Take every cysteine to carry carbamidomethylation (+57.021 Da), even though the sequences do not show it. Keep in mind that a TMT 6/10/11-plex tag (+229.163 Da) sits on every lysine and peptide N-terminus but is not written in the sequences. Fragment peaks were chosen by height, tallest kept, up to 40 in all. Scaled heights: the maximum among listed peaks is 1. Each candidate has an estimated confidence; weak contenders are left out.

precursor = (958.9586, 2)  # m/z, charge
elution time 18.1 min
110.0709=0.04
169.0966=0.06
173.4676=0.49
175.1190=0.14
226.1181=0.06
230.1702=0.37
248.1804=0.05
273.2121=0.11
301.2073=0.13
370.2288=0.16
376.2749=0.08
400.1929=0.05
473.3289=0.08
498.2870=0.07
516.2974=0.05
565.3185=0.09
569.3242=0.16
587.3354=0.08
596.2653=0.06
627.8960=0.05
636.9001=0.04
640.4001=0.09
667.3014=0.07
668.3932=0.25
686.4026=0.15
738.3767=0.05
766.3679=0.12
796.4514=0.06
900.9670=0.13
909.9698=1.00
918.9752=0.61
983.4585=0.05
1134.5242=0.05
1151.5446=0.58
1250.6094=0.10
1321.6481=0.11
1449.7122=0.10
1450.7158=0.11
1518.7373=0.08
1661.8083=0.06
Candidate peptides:
1) AS(+79.97)GAAVPATQYSSNQR (prob. 90%)
Calculated mass: 1915.8992 Da
Error: +1.8 ppm
Intensity explained: 64%
Bonds covered: 7 of 15
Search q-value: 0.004
Protein match: Bromo domain-containing protein (CTHT_0038800, G0S8N9)
Residues the ladder does not order: G3-A4, P7-A8, T9-Q15
Annotated peaks: 169.0966 is PA internal, 175.1190 is y1, 230.1702 is cleaved tag, 273.2121 is a1, 301.2073 is b1, 370.2288 is b2-H3PO4, 400.1929 is y3-NH3, 498.2870 is b4-H3PO4, 569.3242 is b5-H3PO4, 596.2653 is b4, 667.3014 is b5, 668.3932 is b6-H3PO4, 738.3767 is a6, 766.3679 is b6, 909.9698 is p-H3PO4^2, 983.4585 is y8, 1134.5242 is y10-NH3, 1151.5446 is y10, 1250.6094 is y11, 1321.6481 is y12, 1449.7122 is y14, 1450.7158 is y14 iso1, 1518.7373 is y15-H3PO4

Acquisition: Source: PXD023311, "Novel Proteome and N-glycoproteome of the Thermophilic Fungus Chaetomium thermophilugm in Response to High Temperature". Organism(s): Thermochaetoides thermophila. Conditions of this sample: strain: CGMCC 3.17990; material: mycelium; medium: CCM medium; time: 3 days growth; temperature: 30, 50 and 55 °C mixed in one TMT set; fraction: 3. Digestion enzyme: trypsin. Fragmentation: HCD; instrument: Q Exactive Plus.